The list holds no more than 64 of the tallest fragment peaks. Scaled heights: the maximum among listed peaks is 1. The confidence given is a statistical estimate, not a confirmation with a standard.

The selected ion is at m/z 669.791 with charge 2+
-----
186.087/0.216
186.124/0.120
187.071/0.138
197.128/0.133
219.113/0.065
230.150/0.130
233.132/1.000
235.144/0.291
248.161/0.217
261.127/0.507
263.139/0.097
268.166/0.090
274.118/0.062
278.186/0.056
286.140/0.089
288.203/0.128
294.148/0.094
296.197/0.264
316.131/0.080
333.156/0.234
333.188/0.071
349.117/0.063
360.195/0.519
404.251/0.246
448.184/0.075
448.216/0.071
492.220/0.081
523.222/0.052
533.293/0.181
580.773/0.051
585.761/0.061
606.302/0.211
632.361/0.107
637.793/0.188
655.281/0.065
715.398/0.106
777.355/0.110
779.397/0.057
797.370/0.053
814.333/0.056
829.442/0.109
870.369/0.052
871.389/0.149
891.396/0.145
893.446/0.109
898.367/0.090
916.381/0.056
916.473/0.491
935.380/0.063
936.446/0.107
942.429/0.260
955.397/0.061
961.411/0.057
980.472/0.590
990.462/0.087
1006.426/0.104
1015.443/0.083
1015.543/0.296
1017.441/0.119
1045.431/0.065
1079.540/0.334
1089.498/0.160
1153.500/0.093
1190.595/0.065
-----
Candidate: NAFAGESQAFM[Oxidation]K + a sodium ion in place of a proton (+21.982 Da) (site open)
Match confidence: 40%
Observed mass: 1337.567 Da
Ions assigned:
294.15 y2
1006.43 y9
1153.50 y10
186.09 b2
333.16 b3
898.37 b9
1045.43 b10
230.15 y2-CH4SO
871.39 y8-CH4SO
942.43 y9-CH4SO
1089.50 y10-CH4SO
316.13 b3-NH3
870.37 a9
1017.44 a10
637.79 precursor-CH4SO 2+

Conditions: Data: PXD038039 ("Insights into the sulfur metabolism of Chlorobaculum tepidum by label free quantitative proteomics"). Source organism: Chlorobaculum tepidum TLS. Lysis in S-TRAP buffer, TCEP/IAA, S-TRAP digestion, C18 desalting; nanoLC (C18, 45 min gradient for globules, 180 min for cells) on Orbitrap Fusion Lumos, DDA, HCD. Experimental condition: material: whole cell lysate; time: 40 hours post incubation. enzyme=trypsin. The data were collected using HCD fragmentation.